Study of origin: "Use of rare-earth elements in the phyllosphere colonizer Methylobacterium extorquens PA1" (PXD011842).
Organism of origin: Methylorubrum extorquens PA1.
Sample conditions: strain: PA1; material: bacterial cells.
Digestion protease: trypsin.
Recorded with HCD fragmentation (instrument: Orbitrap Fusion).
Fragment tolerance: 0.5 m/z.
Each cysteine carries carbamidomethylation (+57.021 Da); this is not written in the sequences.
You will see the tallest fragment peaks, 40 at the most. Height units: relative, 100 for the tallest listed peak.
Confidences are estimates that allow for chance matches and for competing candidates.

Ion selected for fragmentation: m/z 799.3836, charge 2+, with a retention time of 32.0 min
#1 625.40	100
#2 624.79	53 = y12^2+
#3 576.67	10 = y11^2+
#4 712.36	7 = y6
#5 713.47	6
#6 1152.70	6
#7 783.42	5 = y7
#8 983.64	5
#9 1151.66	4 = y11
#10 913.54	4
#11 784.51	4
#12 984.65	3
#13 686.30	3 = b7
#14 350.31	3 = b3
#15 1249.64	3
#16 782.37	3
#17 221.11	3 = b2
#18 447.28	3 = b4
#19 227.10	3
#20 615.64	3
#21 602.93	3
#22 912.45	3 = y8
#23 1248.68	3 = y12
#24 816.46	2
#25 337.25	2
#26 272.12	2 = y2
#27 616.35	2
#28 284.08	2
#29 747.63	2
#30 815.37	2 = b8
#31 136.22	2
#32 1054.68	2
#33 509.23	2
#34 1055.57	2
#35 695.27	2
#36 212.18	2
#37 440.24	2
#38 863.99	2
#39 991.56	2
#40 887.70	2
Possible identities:
- YGEPPAAEAPNQTPR, confident
PTMs: none; Formula: C69H104N20O24; Calculated monoisotopic mass: 1596.7532 Da; Precursor error: -0.4 ppm; Matched intensity: 37%; Protein match: L,D-transpeptidase (KEC54_01260, A0A1P8QLA1); Position in protein: 88-102; Organism: Methylorubrum extorquens; Measured neutral mass: 1596.753 Da; Residues whose order the peaks leave open: Y1-G2, P5-A7, P10-T13, P14-R15